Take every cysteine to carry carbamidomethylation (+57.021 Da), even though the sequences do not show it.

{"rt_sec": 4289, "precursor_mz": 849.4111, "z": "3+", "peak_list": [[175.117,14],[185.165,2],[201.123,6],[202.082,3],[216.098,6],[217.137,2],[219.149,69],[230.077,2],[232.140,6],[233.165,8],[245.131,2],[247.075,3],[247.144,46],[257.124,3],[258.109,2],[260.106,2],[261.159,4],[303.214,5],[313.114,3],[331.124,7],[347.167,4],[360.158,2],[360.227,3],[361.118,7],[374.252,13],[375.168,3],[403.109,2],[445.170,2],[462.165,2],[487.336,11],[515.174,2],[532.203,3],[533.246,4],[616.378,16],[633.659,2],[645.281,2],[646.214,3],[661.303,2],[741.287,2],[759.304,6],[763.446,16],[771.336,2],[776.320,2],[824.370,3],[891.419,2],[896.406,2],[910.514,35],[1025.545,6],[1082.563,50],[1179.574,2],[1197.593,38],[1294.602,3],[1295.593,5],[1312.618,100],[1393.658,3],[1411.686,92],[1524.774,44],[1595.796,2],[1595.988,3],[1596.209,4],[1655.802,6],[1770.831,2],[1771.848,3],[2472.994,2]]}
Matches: {"VFLSNTNDMLVDDGDFFEIAKR": "99%"}
Modifications: none | Chemical formula: C113H172N28O37S | Mass error: -1.7 ppm | From protein: dihydropyrimidinase (G4VES1) | Observed mass: 2545.211 Da
Explained peaks: 175.117 y(1); 201.123 int(LS); 202.082 int(SN); 216.098 int(NT); 217.137 int(ML-CO); 219.149 a(2); 230.077 int(ND); 233.165 int(FL-CO); 245.131 int(ML); 247.075 int(DM); 247.144 b(2); 261.159 int(FL); 303.214 y(2); 313.114 int(TND-H2O); 331.124 int(TND); 360.158 int(DML); 360.227 b(3); 361.118 int(NDM); 374.252 y(3); 403.109 int(DDGD); 445.170 int(NTND); 462.165 int(TNDM); 487.336 y(4); 616.378 y(5); 763.446 y(6); 891.419 b(8); 910.514 y(7); 1025.545 y(8); 1082.563 y(9); 1179.574 y(10)-H2O; 1197.593 y(10); 1294.602 y(11)-H2O; 1295.593 y(11)-NH3; 1312.618 y(11); 1411.686 y(12); 1524.774 y(13); 1655.802 y(14); 1770.831 y(15); 1771.848 y(15) isotope

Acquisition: Sample origin: Schistosoma mansoni. Enzyme used for proteolysis: trypsin.